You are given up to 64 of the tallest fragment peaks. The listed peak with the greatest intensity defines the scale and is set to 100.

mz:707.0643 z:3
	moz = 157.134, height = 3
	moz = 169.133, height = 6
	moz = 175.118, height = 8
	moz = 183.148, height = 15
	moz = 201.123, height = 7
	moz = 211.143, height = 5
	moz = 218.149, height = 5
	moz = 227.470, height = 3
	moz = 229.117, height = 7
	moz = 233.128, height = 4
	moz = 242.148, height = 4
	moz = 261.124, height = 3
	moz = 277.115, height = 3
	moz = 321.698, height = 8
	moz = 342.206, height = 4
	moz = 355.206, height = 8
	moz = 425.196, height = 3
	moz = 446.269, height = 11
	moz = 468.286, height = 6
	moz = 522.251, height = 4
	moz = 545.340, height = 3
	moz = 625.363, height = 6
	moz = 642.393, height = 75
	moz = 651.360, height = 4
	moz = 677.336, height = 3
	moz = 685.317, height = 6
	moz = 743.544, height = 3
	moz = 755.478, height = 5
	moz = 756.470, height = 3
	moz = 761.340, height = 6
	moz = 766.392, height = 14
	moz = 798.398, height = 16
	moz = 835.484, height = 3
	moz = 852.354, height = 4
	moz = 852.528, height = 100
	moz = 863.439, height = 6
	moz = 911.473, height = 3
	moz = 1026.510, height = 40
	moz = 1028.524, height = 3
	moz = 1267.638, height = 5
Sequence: YPPPTELLDLQPLPVSALR (near certain)
Mods: none
Precursor mass error: -0.7 ppm
Intensity explained: 79%
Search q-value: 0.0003
Protein match: U5 small nuclear ribonucleoprotein 200 kDa helicase (SNRNP200, O75643)
Position in protein: 1295-1313
Organism: Homo sapiens
Residues whose order the peaks leave open: Y1-P2, P3-E6, L10-Q11, S16-L18
Fragment matches: y1 at 175.118; internal-PL-CO at 183.148; internal-LD-CO at 201.123; internal-PL at 211.143; internal-LD at 229.117; a2 at 233.128; internal-LQ at 242.148; b2 at 261.124; y6(2+) at 321.698; y4 at 446.269; internal-PPPTE at 522.251; y5 at 545.340; y6-NH3 at 625.363; y6 at 642.393; b6 at 685.317; y7 at 755.478; b7 at 798.398; y8 at 852.528; b8 at 911.473; b9 at 1026.510; b11 at 1267.638

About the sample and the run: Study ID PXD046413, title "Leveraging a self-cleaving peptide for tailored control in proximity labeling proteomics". Taxon: Homo sapiens. Experimental condition: material: cells; extract: streptavidin pull-down of biotinylated proteins. Cleaved with trypsin. MS instrument: Q Exactive HF. These are deconvoluted peaks, so an ion of higher charge, the precursor included, can appear at its 1+ m/z.